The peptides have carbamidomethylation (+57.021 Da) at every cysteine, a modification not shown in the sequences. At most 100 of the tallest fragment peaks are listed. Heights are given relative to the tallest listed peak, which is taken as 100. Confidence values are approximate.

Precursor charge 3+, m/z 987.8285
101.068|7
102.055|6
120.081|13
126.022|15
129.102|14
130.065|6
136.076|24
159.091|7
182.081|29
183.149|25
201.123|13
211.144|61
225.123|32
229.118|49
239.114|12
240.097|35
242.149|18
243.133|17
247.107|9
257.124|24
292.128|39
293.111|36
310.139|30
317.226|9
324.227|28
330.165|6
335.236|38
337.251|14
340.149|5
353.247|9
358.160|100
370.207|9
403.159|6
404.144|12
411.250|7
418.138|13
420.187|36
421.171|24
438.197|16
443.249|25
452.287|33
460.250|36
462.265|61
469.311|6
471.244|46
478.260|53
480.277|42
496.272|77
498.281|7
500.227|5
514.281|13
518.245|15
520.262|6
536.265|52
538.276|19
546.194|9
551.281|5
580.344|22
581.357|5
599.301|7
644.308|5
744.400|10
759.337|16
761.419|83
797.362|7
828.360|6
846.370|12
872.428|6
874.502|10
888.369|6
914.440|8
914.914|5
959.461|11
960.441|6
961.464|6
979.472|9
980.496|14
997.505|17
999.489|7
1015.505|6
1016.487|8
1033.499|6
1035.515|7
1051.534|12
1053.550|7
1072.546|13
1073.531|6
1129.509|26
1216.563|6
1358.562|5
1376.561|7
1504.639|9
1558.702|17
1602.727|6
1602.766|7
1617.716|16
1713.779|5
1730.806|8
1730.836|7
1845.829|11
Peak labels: {"182.081": "y1 +Y", "310.139": "y2 +Q", "438.197": "y3 +Q", "551.281": "y4 +I", "761.419": "y6 +PL", "874.502": "y7 +L", "243.133": "b2 +[Acetyl]-SL", "358.160": "b3 +D", "471.244": "b4 +I", "599.301": "b5 +Q", "759.337": "b6 +C", "888.369": "b7 +E", "1129.509": "b9 +QL", "1216.563": "b10 +S", "1558.702": "b13 +DAR", "1845.829": "b15 +WT", "292.128": "y2-18", "293.111": "y2-17", "420.187": "y3-18", "421.171": "y3-17", "744.400": "y6-17", "225.123": "b2-18", "340.149": "b3-18", "914.914": "b15-17^2+", "102.055": "a1", "330.165": "a3", "443.249": "a4", "324.227": "internal-LLP", "370.207": "internal-IQQ", "418.138": "internal-QCE", "452.287": "internal-PLIQ", "546.194": "internal-QCEQ", "580.344": "internal-PLIQQ", "136.076": "Y immonium", "159.091": "W immonium"}
Best hit: [Acetyl]-SLDIQCEQLSDARWTELLPLIQQY, probability 0.99
Theoretical neutral mass: 2960.4590 Da
Mass error: +1.6 ppm
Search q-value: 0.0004
From protein: Ribonuclease inhibitor (Rnh1, Q91VI7)
Location: 2-25
Species: Mus musculus
Residues whose order the peaks leave open: S1-L2, Q8-L9, D11-R13, W14-T15, E16-L17, P19-L20

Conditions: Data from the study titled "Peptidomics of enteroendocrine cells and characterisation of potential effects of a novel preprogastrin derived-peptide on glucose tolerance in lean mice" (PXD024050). Species of origin: Mus musculus. No protease was used to prepare these peptides. Source instrument: Q Exactive.